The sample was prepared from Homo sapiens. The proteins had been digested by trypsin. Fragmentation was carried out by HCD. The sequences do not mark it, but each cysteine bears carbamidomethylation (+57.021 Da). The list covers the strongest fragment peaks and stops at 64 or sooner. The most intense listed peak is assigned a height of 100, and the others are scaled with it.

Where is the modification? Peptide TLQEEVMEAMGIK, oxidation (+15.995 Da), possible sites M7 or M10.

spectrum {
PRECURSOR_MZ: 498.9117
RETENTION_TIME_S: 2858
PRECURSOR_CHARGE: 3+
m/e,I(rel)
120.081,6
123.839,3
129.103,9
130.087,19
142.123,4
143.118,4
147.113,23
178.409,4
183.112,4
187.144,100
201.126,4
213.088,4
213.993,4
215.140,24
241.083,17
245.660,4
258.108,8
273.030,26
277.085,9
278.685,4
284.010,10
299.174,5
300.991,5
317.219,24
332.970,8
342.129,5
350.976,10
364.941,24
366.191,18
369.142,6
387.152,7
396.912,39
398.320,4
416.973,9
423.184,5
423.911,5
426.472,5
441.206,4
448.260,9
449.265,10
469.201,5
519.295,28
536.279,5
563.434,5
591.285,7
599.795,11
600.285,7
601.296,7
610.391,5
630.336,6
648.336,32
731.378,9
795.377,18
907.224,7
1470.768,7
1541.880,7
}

Placement on M7 fits y4 at 448.260, y5 at 519.295 and y6 at 648.336; placement on M10 does not. Site assignment: M7 (TLQEEVM(ox)EAMGIK).

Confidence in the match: firm, 99%
Peaks accounted for: y1 = 147.11; y3 = 317.22; y4 = 448.26; y5 = 519.30; y6 = 648.34; y7 = 795.38; b2 = 215.14; y1-H2O = 129.10; y1-NH3 = 130.09; y7-CH4SO = 731.38; a2 = 187.14; int QE = 258.11; int M(ox)E = 277.09; int QEE-H2O = 369.14; int QEE = 387.15